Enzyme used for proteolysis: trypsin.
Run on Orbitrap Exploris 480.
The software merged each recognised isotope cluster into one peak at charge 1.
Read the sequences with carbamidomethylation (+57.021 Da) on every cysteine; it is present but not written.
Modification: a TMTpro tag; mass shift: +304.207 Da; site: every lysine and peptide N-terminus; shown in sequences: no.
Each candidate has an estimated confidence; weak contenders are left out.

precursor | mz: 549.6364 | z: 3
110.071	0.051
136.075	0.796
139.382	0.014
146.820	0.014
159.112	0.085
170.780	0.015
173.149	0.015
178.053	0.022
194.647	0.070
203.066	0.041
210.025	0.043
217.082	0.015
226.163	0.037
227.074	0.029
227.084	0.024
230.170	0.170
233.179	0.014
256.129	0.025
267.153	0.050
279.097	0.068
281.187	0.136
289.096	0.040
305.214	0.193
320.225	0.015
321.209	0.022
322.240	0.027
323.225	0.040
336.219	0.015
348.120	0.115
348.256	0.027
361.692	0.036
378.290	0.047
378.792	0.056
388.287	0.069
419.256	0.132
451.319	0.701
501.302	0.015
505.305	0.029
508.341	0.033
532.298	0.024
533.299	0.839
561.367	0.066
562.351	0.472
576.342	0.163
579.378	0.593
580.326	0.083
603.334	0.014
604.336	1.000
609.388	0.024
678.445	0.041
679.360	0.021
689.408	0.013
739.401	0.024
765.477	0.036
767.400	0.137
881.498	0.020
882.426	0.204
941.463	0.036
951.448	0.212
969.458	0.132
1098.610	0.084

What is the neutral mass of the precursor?
Neutral mass: 1645.887 Da; formula: (m/z − 1.00728) × 3.

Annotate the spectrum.
y1: 451.319
y1(2+): 226.163
y2: 579.378
y3: 678.445
y4: 765.477
b1: 419.256
b2: 533.299
b3: 604.336
b4: 767.400
b5: 882.426
b6: 969.458
y2-H2O: 561.367
y2-NH3: 562.351
b6-H2O: 951.448
a2: 505.305
a3: 576.342
a4: 739.401
a6: 941.463
int(DS): 203.066
int(YD): 279.097
immonium Y: 136.075
tag ion: 305.214

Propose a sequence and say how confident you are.
NNAYDSVQK
Confidence: 0.99

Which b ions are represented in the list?
b1, b2, b3, b4, b5 and b6.